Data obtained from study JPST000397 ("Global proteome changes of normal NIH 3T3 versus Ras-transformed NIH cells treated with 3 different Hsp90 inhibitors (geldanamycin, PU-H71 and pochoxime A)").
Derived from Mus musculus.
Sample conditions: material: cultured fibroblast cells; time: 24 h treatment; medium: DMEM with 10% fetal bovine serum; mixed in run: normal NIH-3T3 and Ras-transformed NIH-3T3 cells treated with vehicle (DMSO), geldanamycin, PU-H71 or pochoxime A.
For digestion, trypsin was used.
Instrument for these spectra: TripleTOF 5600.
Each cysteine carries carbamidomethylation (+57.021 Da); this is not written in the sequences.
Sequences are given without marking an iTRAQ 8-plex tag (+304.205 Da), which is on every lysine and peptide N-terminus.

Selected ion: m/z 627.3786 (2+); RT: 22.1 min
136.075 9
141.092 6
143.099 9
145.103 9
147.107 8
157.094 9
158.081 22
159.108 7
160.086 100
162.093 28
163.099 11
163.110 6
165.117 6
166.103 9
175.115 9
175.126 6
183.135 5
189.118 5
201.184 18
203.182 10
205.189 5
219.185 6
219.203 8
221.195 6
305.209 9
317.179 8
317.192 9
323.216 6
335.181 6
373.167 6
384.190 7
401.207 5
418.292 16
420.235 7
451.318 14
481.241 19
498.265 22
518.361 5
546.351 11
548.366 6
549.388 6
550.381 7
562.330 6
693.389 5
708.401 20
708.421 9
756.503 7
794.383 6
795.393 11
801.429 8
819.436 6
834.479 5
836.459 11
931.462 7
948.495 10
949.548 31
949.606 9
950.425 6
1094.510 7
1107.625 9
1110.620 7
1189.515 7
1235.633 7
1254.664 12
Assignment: LQPLPPER, 0.99
PTMs: only the fixed ones; Theoretical neutral mass: 1252.7446 Da; Share of listed intensity explained: 21%; Bond coverage: 5 of 7; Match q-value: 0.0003; Observed mass: 1252.743 Da; Order taken from the database: P3-L4, P6-E7
Peak identities:
- y1, 175.115
- y3, 401.207
- y4, 498.265
- y6, 708.401
- y7, 836.459
- b1, 418.292
- b2, 546.351
- b4, 756.503
- y3-NH3, 384.190
- y4-NH3, 481.241
- y7-NH3, 819.436
- a2, 518.361
- tag ion, 305.209